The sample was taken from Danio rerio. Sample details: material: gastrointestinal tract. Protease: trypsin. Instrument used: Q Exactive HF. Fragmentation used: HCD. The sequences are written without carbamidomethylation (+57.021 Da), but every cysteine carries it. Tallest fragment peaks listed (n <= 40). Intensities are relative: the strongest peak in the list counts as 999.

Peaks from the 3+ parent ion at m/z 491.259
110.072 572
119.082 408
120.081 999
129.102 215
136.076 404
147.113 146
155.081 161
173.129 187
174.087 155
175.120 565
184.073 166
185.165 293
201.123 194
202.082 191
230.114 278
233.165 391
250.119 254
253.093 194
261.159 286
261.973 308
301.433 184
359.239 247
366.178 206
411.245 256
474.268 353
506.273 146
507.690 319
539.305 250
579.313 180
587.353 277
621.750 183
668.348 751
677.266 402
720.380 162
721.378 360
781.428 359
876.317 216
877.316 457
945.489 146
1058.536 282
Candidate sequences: {"NSLVNYIEQVHR": "99%"}
Modified residues: none
Molecular formula: C64H102N20O20
Monoisotopic mass: 1470.7579 Da
Share of listed intensity explained: 34%
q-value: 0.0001
Source protein: Carboxypeptidase E (cpe, Q6NSM5)
Protein positions: 341-352
Stretches of unproven order: N1-S2, N5-Y6, V10-H11
Fragment matches: immonium H at 110.072; immonium Y at 136.076; a2 at 174.087; y1 at 175.120; b2-H2O at 184.073; b2 at 202.082; y3 at 411.245; y4 at 539.305; y9++ at 579.313; y5 at 668.348; y6 at 781.428; y8 at 1058.536